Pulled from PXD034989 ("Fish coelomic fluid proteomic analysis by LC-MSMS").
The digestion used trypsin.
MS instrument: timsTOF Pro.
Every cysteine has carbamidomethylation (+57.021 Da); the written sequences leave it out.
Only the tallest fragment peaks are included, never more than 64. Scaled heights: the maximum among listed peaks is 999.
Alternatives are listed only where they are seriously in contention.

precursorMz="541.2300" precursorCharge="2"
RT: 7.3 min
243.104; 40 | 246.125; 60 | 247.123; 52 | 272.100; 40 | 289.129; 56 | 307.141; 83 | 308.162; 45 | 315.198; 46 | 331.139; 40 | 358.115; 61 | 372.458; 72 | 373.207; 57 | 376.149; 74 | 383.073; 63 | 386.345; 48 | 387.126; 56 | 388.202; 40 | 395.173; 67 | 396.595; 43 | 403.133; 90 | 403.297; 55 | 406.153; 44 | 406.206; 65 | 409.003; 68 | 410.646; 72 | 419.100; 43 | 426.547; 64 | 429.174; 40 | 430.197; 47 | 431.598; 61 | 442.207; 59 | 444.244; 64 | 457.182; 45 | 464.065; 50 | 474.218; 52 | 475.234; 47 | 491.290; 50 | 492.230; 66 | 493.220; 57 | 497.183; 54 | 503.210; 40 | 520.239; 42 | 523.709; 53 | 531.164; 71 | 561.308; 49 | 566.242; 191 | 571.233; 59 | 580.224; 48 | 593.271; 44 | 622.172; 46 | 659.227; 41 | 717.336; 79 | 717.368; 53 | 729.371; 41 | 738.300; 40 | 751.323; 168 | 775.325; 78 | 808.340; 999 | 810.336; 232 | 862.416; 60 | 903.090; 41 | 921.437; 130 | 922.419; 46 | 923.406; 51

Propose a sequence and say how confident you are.
CIGGQCVCK [99%]

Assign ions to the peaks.
a2 at 246.125, y2 at 307.141, b3 at 331.139, y3-H2O at 388.202, y3 at 406.206, y4 at 566.242, b6-NH3 at 659.227, y6 at 751.323, b7 at 775.325, y7 at 808.340, y8 at 921.437

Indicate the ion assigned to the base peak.
What appears at m/z 808.340 is y7, namely the last 7 residues (GGQCVCK), charge 1+.

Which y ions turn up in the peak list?
y2, y3, y4, y6, y7 and y8.